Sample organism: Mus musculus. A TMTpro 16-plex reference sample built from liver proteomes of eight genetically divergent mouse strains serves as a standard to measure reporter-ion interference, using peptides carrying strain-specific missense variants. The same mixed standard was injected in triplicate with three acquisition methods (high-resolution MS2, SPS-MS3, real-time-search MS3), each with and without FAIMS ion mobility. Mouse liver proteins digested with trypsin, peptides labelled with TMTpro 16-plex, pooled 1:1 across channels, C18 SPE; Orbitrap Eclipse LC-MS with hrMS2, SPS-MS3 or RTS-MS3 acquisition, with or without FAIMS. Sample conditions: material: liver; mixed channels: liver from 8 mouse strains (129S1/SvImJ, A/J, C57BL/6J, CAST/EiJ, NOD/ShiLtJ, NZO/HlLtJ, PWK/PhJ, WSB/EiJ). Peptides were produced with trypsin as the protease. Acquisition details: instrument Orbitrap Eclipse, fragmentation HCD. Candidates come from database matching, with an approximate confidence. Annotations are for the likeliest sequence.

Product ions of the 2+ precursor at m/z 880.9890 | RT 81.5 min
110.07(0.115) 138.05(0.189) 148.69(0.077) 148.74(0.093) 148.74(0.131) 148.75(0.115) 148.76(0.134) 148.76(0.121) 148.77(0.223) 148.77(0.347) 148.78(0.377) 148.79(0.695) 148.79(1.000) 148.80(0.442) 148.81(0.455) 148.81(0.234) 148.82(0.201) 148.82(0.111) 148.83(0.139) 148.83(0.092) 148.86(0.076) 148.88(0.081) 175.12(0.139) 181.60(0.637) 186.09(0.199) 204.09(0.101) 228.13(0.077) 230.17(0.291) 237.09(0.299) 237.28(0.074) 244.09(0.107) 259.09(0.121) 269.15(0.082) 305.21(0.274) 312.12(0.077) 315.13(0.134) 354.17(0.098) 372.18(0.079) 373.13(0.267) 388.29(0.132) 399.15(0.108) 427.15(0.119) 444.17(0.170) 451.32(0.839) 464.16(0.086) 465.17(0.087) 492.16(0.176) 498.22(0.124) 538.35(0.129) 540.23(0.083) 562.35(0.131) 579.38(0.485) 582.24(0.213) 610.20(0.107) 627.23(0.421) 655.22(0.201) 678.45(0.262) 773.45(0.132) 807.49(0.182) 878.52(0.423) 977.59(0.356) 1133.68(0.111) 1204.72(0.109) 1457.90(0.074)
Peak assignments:
451.32 y(1)
579.38 y(2)
678.45 y(3)
807.49 y(4)
878.52 y(5)
977.59 y(6)
1133.68 y(8)
1204.72 y(9)
186.09 b(2)
315.13 b(3)
444.17 b(4)
562.35 y(2)-NH3
427.15 b(4)-NH3
540.23 b(5)-NH3
228.13 internal-AGV
354.17 internal-EEL-H2O
372.18 internal-EEL
373.13 internal-NEE
305.21 cleaved tag
Peptide candidates:
1) ANEELAGVVAEVQK[TMTpro]	0.99
Modifications: a TMTpro tag on K14; Elemental formula: C70[13C]7H130N18[15N]2O26; Monoisotopic mass: 1759.9641 Da; Explained intensity: 32%; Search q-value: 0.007; Protein match: Arginase-1 (Arg1, Q61176); Species: Mus musculus; Observed mass: 1759.963 Da; Residues the ladder does not order: A1-N2, G7-V8